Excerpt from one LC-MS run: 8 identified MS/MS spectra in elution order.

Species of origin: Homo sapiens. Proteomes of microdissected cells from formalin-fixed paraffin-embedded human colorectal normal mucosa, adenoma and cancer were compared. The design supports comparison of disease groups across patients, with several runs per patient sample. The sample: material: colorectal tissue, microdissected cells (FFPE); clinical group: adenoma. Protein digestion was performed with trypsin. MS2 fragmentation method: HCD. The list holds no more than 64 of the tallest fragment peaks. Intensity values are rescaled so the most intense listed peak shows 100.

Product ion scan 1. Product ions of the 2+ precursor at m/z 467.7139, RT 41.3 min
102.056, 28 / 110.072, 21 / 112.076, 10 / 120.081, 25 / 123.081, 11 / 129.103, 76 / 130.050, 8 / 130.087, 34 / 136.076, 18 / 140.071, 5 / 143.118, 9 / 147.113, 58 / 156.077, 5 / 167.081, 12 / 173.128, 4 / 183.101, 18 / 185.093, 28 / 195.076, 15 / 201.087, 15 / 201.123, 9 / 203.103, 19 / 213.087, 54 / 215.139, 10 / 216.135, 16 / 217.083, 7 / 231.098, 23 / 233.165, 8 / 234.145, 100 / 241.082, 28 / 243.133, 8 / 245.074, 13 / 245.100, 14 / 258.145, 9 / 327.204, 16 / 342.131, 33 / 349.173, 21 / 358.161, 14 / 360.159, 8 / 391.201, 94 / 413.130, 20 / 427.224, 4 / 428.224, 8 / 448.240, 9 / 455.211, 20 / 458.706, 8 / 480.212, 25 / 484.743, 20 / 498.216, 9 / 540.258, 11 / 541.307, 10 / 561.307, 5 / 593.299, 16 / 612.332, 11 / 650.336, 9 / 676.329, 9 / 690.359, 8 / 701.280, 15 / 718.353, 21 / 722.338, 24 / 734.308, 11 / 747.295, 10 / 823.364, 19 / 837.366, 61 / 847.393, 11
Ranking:
* PDELMDSK (0.99)
Modified residues: none
Matched intensity: 53%
Order not shown by the fragments: none
Peak assignments:
y2: 234.145
y1-18: 129.103
y7: 837.366
y1: 147.113
b2: 213.087
y1-17: 130.087
b3: 342.131
imm(E): 102.056
a2: 185.093
y4: 480.212
y6: 722.338
y3: 349.173
b4: 455.211
y2-18: 216.135
y5: 593.299
b6: 701.280
b2-18: 195.076
int(DEL): 358.161
int(EL-28): 215.139
int(LMD): 360.159
int(EL): 243.133
prec-18(2+): 458.706

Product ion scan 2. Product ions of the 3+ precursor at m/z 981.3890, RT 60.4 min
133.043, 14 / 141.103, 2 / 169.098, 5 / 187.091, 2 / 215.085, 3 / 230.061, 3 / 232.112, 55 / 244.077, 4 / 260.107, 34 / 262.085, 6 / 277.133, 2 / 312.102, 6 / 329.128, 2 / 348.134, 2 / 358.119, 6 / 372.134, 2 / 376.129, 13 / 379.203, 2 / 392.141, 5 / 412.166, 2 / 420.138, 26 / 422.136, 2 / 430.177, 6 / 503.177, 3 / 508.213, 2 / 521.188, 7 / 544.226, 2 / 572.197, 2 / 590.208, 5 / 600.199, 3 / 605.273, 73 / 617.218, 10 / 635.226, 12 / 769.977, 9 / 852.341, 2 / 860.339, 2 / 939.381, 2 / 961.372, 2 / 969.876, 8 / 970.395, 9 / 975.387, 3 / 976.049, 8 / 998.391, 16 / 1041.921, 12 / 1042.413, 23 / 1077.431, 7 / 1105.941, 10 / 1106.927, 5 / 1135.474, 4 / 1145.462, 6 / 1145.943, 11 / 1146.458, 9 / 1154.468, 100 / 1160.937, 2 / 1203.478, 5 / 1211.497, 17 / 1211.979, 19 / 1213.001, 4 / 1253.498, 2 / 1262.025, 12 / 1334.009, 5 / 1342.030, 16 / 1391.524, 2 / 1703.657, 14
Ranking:
* C[Carbamidomethyl]VC[Carbamidomethyl]TNPGASGPTC[Carbamidomethyl]ERC[Carbamidomethyl]PTC[Carbamidomethyl]GDPC[Carbamidomethyl]NSK (0.90)
Modified residues: carbamidomethylation on C1, carbamidomethylation on C3, carbamidomethylation on C13, carbamidomethylation on C16, carbamidomethylation on C19 and carbamidomethylation on C23
Matched intensity: 78%
Order not shown by the fragments: C1-V2, P11-D21, C23-K26
Peak assignments:
y21(2+): 1154.468
y5: 605.273
a2: 232.112
b2: 260.107
b3: 420.138
y18(2+) M+1: 1042.413
y22(2+): 1211.497
y17(2+): 998.391
y24(2+): 1342.030
a1: 133.043
int(C[Carbamidomethyl]TN): 376.129
y18(2+): 1041.921
y23(2+): 1262.025
b5: 635.226
y21-17(2+): 1145.943
b5-18: 617.218
y20(2+): 1105.941
y16(2+): 969.876
b4: 521.188
y19(2+): 1077.431
int(C[Carbamidomethyl]T): 262.085
y21-18(2+): 1145.462
int(C[Carbamidomethyl]TN-18): 358.119
a3: 392.141
int(C[Carbamidomethyl]T-18): 244.077
b4-18: 503.177
prec-18(3+): 975.387
b8: 860.339
y23-17(2+): 1253.498
b21-17(2+): 1160.937
int(PC[Carbamidomethyl]N): 372.134
y16-17(2+): 961.372
y4: 508.213

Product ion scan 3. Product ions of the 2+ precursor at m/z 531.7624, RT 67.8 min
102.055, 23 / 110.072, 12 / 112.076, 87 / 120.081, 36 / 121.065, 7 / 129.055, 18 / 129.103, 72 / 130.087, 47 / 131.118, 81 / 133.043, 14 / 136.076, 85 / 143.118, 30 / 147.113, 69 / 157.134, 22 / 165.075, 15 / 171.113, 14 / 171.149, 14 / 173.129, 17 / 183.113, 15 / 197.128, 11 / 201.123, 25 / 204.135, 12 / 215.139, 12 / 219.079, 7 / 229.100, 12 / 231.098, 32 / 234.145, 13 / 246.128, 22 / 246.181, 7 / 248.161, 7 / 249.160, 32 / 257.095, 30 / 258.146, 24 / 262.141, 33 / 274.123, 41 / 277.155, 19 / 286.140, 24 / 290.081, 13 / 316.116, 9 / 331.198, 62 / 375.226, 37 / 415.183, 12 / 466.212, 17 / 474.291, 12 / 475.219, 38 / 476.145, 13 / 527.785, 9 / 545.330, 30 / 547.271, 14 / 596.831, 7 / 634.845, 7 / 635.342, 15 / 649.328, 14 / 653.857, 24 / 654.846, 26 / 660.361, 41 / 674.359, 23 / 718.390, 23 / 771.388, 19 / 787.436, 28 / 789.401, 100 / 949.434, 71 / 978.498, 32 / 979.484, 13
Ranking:
* LC[Carbamidomethyl]EDAVLN[Deamidated]K (0.99)
Modified residues: carbamidomethylation on C2 and deamidation on N8
Matched intensity: 43%
Order not shown by the fragments: none
Peak assignments:
y7: 789.401
y1-18: 129.103
y8: 949.434
y1: 147.113
y1-17: 130.087
b2: 274.123
y6: 660.361
y8(2+): 475.219
y3: 375.226
y2: 262.141
y5: 545.330
int(DAV): 286.140
imm(E): 102.055
a2: 246.128
y7-18: 771.388
y8-18(2+): 466.212
imm(C(cam)): 133.043
int(C[Carbamidomethyl]EDA): 476.145
int(EDAV): 415.183
y4: 474.291
int(EDA): 316.116

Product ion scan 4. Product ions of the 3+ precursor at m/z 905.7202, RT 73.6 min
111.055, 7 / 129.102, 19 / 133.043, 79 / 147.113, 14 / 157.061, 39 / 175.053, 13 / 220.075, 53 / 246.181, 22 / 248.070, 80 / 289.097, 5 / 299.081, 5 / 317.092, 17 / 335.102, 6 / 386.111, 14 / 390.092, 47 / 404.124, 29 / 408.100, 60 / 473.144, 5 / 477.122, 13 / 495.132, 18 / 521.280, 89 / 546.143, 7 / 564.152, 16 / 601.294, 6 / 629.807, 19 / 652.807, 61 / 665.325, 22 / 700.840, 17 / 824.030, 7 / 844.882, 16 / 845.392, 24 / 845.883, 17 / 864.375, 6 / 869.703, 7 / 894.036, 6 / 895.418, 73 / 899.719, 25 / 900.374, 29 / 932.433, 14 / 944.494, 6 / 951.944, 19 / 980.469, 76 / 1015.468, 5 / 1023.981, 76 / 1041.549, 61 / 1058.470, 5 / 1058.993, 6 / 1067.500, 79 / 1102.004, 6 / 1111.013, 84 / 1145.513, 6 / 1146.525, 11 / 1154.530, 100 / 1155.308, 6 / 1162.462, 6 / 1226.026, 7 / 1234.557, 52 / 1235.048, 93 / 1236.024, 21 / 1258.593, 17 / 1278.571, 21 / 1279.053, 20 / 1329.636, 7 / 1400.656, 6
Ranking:
* C[Carbamidomethyl]SC[Carbamidomethyl]SSSSGLTC[Carbamidomethyl]QAAGC[Carbamidomethyl]PPGRVC[Carbamidomethyl]EVK (0.99)
Modified residues: carbamidomethylation on C1, carbamidomethylation on C3, carbamidomethylation on C11, carbamidomethylation on C16 and carbamidomethylation on C22
Matched intensity: 79%
Order not shown by the fragments: C1-S2, C11-Q12, P18-E23
Peak assignments:
y22(2+): 1154.530
y23(2+) M+1: 1235.048
y9(2+): 521.280
y21(2+): 1111.013
b2: 248.070
y20(2+): 1067.500
a1: 133.043
y19(2+): 1023.981
y18(2+): 980.469
y16(2+): 895.418
y9: 1041.549
b3: 408.100
a2: 220.075
y23(2+): 1234.557
b3-18: 390.092
prec-18(3+): 899.719
y2: 246.181
y12(2+): 665.325
y17(2+): 951.944
y11(2+): 629.807
y1-18: 129.102
b4: 495.132
y13(2+): 700.840
y11: 1258.593
int(SC[Carbamidomethyl]S-18): 317.092
b5-18: 564.152
y15(2+): 844.882
y1: 147.113
b4-18: 477.122
y12: 1329.636
y23-17(2+): 1226.026
y10(2+): 601.294
y21-18(2+): 1102.004
b22-17(2+): 1162.462
y20-17(2+): 1058.993
y13: 1400.656
y22-18(2+): 1145.513
y8: 944.494
int(SC[Carbamidomethyl]S): 335.102
y19-17(2+): 1015.468
int(C[Carbamidomethyl]Q): 289.097

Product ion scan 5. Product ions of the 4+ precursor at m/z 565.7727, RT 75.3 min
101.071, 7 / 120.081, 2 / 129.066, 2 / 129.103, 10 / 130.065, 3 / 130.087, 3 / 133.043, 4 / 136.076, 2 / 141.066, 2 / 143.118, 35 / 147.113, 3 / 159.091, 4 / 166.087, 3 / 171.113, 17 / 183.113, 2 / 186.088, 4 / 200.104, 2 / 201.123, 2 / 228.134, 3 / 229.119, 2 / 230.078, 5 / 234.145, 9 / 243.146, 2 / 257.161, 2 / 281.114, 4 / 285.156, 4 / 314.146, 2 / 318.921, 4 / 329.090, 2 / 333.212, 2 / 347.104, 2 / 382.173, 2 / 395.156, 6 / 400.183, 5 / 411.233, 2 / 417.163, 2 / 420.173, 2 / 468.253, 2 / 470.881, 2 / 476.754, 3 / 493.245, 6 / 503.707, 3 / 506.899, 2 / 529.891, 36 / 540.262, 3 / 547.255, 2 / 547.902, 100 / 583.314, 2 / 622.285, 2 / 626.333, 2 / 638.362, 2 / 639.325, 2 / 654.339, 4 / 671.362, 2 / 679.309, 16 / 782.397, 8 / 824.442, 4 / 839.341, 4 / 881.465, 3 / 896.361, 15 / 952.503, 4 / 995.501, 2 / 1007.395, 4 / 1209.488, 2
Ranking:
* AVGGKPAGWQVGGAQGC[Carbamidomethyl]GEC[Carbamidomethyl]VSK (0.99)
Modified residues: carbamidomethylation on C17 and carbamidomethylation on C20
Matched intensity: 46%
Order not shown by the fragments: A1-V2, K5-G8, V11-G13, A14-Q15
Peak assignments:
a2: 143.118
b2: 171.113
y6: 679.309
y8: 896.361
y1-18: 129.103
y2: 234.145
imm(Q): 101.071
y4: 493.245
y7: 839.341
imm(C(cam)): 133.043
y9-17: 1007.395
b9: 824.442
int(GGA): 186.088
b10: 952.503
b4: 285.156
imm(W): 159.091
b10(2+): 476.754
y1: 147.113
y1-17: 130.087
y9-18(2+): 503.707
b3: 228.134
int(GGK): 243.146
y3: 333.212
b13(2+): 583.314
y7(2+): 420.173
a4: 257.161
int(C[Carbamidomethyl]GE): 347.104
y5: 622.285
int(PAGWQV): 639.325
int(GGAQ): 314.146
int(C[Carbamidomethyl]GE-18): 329.090
b8: 638.362

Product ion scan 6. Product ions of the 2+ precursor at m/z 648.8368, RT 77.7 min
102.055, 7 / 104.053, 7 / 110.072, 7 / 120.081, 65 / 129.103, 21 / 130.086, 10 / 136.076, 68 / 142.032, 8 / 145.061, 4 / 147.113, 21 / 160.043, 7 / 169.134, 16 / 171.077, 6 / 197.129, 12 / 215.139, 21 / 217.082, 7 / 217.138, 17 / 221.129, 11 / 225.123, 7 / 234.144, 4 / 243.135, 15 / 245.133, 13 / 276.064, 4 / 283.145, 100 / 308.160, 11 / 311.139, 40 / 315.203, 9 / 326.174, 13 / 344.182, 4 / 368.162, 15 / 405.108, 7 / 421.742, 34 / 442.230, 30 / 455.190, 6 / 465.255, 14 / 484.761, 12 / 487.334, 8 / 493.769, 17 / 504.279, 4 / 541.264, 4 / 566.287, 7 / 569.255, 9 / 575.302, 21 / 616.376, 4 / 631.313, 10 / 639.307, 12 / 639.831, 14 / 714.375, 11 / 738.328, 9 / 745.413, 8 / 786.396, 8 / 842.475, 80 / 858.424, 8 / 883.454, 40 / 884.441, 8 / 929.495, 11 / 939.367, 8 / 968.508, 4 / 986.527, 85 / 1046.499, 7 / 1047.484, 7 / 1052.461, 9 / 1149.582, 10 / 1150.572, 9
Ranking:
* FYGSPEELARK (0.99)
Modified residues: none
Matched intensity: 68%
Order not shown by the fragments: L8-R10
Peak assignments:
a2: 283.145
y9: 986.527
y7: 842.475
imm(Y): 136.076
imm(F): 120.081
b2: 311.139
y7(2+): 421.742
y10(2+): 575.302
y1-18: 129.103
y1: 147.113
int(EL-28): 215.139
y9(2+): 493.769
b3: 368.162
int(EL): 243.135
y8(2+): 465.255
prec-18(2+): 639.831
y9-18(2+): 484.761
y8: 929.495
y1-17: 130.086
y10: 1149.582
b10: 1150.572
y6: 745.413
y4: 487.334
imm(E): 102.055
int(EL-18): 225.123
y10-18(2+): 566.287
b4: 455.190
y5: 616.376
int(GS): 145.061
y9-18: 968.508

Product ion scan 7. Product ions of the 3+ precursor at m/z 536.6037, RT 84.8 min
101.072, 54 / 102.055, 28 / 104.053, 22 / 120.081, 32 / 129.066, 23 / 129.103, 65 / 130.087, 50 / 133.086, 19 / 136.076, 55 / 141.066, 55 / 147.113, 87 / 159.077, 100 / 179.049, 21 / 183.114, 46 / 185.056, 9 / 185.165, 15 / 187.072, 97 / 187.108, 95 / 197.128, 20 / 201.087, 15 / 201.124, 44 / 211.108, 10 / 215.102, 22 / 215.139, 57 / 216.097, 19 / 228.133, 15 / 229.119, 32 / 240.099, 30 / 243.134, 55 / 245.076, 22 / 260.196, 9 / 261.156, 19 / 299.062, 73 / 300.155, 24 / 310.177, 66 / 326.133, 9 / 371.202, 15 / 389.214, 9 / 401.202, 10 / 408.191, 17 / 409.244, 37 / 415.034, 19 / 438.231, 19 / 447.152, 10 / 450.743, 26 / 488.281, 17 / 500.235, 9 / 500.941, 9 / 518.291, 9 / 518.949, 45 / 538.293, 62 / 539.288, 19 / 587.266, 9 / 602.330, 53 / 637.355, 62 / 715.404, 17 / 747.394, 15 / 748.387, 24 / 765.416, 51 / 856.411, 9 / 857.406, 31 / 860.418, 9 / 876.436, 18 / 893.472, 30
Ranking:
* GELEASQQQVEVYK (0.99)
Modified residues: none
Matched intensity: 47%
Order not shown by the fragments: G1-E2, E4-A5
Peak assignments:
a2: 159.077
b2: 187.072
y1: 147.113
y2: 310.177
y1-18: 129.103
y4: 538.293
y5: 637.355
imm(Y): 136.076
imm(Q): 101.072
y6: 765.416
y1-17: 130.087
y3: 409.244
y7: 893.472
imm(E): 102.055
b3: 300.155
y6-17: 748.387
y7-18(2+): 438.231
y7-17: 876.436
y6-18: 747.394
int(LEAS): 401.202
b5: 500.235
b6: 587.266

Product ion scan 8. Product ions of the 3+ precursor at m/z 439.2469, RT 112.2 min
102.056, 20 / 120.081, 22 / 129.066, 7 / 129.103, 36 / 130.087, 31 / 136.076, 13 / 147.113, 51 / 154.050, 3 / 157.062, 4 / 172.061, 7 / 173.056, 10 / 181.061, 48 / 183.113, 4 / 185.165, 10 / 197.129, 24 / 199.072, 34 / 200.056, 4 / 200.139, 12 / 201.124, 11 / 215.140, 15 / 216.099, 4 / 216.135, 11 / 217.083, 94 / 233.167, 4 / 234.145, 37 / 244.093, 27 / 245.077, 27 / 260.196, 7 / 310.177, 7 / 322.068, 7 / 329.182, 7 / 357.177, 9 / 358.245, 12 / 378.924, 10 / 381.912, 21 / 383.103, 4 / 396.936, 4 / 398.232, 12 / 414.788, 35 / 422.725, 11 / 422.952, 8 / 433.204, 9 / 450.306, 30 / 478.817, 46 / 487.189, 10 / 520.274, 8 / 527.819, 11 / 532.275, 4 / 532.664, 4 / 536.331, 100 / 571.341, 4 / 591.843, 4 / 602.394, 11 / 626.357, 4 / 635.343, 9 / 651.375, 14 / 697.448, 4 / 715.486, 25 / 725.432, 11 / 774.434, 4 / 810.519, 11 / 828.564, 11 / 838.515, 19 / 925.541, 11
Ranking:
* DEN[Deamidated]GALIRVISK (0.99)
Modified residues: deamidation on N3
Matched intensity: 62%
Order not shown by the fragments: D1-E2, R8-I10
Peak assignments:
y10(2+): 536.331
a2: 217.083
y1: 147.113
y9(2+): 478.817
y2: 234.145
y1-18: 129.103
y7(2+): 414.788
y1-17: 130.087
y8(2+): 450.306
int(N[Deamidated]GA): 244.093
b2: 245.077
y6: 715.486
imm(E): 102.056
y4-17(2+): 215.140
y6(2+): 358.245
int(IS): 201.124
y2-18: 216.135
y5: 602.394
y10-17(2+): 527.819
y7: 828.564
int(N[Deamidated]G): 173.056
int(N[Deamidated]GAL): 357.177
int(GA): 129.066
y11-18(2+): 591.843
int(IS-18): 183.113